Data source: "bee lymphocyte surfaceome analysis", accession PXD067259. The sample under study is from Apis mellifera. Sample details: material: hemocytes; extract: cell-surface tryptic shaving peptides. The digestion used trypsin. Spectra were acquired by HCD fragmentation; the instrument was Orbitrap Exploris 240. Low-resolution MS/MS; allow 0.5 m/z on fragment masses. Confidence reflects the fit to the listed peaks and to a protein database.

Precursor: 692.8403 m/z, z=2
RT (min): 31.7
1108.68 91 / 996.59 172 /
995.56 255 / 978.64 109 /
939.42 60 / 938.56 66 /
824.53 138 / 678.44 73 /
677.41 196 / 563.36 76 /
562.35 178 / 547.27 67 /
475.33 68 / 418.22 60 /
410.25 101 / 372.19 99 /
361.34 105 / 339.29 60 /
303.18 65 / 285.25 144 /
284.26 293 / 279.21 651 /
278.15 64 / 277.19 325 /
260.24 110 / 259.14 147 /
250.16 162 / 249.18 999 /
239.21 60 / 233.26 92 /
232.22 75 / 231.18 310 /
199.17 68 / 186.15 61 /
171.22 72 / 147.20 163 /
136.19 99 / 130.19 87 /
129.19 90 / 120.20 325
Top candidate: EFLGNFDSNTIK (confidence 0.99)
Formula: C62H93N15O21
Calculated mass: 1383.6670 Da
Cleavages seen: 10 of 11
Measured neutral mass: 1383.666 Da
Stretches of unproven order: E1-F2
Ions assigned: 120.20: immonium F; 129.19: y1-H2O; 147.20: y1; 249.18: a2; 259.14: b2-H2O; 260.24: y2; 277.19: b2; 339.29: y6++; 361.34: y3; 372.19: b3-H2O; 475.33: y4; 562.35: y5; 563.36: y5 M+1; 677.41: y6; 678.44: y6 M+1; 824.53: y7; 938.56: y8; 995.56: y9; 996.59: y9 M+1; 1108.68: y10